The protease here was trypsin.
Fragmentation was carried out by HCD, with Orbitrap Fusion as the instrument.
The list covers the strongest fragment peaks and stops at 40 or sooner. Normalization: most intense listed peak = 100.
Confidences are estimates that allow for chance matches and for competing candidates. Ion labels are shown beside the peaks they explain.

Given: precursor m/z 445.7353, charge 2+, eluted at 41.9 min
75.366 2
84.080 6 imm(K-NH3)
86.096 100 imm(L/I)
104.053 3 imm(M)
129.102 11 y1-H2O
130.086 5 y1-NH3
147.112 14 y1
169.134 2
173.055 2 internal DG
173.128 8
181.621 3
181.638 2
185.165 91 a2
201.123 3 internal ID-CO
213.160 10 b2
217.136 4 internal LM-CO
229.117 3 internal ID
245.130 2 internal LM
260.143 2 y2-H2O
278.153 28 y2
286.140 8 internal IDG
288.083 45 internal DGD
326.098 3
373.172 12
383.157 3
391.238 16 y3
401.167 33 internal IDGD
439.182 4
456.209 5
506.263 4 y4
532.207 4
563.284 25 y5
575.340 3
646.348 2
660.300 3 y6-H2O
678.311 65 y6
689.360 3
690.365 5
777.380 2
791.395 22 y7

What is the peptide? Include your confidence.
VIDGDLMK
Posterior probability: 99%

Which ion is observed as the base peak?
It is imm(L/I) at m/z 86.096: the immonium ion of leucine or isoleucine.

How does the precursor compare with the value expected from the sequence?
The calculated m/z comes out at 445.7362, for an error of -2.1 ppm.